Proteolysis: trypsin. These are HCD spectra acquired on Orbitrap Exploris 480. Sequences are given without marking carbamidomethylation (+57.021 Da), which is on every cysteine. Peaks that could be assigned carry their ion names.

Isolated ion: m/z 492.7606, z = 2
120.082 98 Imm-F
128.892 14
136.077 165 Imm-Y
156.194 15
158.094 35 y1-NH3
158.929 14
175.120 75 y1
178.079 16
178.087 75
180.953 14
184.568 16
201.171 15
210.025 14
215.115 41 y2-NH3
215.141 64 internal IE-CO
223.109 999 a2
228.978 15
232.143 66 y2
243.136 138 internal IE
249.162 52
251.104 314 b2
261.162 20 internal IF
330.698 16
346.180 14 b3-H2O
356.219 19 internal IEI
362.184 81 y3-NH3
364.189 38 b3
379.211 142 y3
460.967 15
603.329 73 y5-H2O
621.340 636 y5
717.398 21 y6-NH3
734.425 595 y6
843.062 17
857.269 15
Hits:
- SYIEIFGR, probability 0.99
PTMs: none
Elemental formula: C46H69N11O13
Calculated mass: 983.5076 Da
Mass error: -1.0 ppm
Intensity explained: 92%
Cleavages seen: 5 of 7
Observed mass: 983.507 Da
Residues the ladder does not order: S1-Y2, E4-I5